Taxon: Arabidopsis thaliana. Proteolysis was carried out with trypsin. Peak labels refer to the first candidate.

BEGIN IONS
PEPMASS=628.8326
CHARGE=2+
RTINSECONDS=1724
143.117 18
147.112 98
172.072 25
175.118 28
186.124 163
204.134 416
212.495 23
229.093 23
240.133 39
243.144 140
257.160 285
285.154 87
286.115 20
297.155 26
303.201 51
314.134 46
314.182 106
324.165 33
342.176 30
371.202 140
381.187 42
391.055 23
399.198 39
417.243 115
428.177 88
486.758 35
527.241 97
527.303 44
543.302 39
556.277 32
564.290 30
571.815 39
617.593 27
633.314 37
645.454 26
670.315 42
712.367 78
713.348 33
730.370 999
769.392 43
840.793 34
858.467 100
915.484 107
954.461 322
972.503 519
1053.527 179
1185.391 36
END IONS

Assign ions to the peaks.
147.11 [y1]; 204.13 [y2]; 303.20 [y3]; 417.24 [y4]; 633.31 [y6]; 730.37 [y7]; 858.47 [y8]; 915.48 [y9]; 972.50 [y10]; 486.76 [y10 2+]; 543.30 [y11 2+]; 571.82 [y12 2+]; 172.07 [b3]; 285.15 [b4]; 342.18 [b5]; 399.20 [b6]; 954.46 [b11]; 1053.53 [b12]; 186.12 [y2-H2O]; 712.37 [y7-H2O]; 713.35 [y7-NH3]; 324.17 [b5-H2O]; 381.19 [b6-H2O]; 257.16 [a4]; 314.18 [a5]; 371.20 [a6]; 243.14 [internal GGK]; 314.13 [internal PSE]; 428.18 [internal PSEN]; 527.24 [internal PSENV]

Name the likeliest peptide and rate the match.
GGGLGGKPSENVGK
P(correct): 0.99

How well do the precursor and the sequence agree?
The calculated m/z equals 628.8333; accordingly, the error equals -1.1 ppm.

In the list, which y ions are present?
y1, y2, y3, y4, y6, y7, y8, y9, y10, y11 and y12.

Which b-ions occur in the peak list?
b3, b4, b5, b6, b11 and b12.